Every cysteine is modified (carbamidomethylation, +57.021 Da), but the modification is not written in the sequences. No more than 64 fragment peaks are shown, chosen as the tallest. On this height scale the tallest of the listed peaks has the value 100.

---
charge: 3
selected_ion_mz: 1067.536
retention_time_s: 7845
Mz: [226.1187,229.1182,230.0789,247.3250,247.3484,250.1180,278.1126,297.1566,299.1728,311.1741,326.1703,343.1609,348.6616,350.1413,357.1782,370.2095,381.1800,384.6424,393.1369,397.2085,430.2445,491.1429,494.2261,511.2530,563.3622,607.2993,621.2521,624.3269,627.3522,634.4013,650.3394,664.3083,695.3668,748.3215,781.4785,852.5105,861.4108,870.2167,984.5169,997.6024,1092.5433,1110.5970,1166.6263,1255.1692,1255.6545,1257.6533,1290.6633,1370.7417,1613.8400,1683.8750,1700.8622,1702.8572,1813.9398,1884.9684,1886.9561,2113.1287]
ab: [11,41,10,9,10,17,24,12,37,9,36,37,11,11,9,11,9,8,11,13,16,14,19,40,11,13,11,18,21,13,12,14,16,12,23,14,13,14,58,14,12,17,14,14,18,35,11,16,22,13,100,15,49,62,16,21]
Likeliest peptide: LDNYDAPDIAN[+0.9840]IAISNELFEEAFAIFRK
Probability correct: 0.75
Not ruled out: LDNYDAPDIANIAISNELFEEAFAIFRK isolated at M+1 (0.10)
A deamidated peptide is hard to tell from a heavier isotope of the unmodified one.
Protein: Clathrin heavy chain 1 (CLTC, Q00610) | Protein's organism: Homo sapiens | Neutral mass: 3199.586 Da
Marked peaks (best match):
m/z 563.3622: y4
m/z 634.4013: y5
m/z 781.4785: y6
m/z 852.5105: y7
m/z 1110.5970: y9
m/z 1257.6533: y10
m/z 1370.7417: y11
m/z 1613.8400: y13
m/z 1700.8622: y14
m/z 1813.9398: y15
m/z 1884.9684: y16
m/z 2113.1287: y18
m/z 1255.1692: y22^2+
m/z 1290.6633: y23^2+
m/z 229.1182: b2
m/z 343.1609: b3
m/z 621.2521: b5
m/z 230.0789: int DN
m/z 250.1180: int NY-28
m/z 278.1126: int NY
m/z 326.1703: int PDI
m/z 357.1782: int NEL
m/z 393.1369: int DNY
m/z 397.2085: int APDI

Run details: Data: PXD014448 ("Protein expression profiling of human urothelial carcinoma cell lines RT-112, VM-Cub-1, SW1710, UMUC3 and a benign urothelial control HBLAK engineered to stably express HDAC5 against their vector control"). This sample is of Homo sapiens origin. The protease used was trypsin. Instrument: Q Exactive (fragmentation by HCD).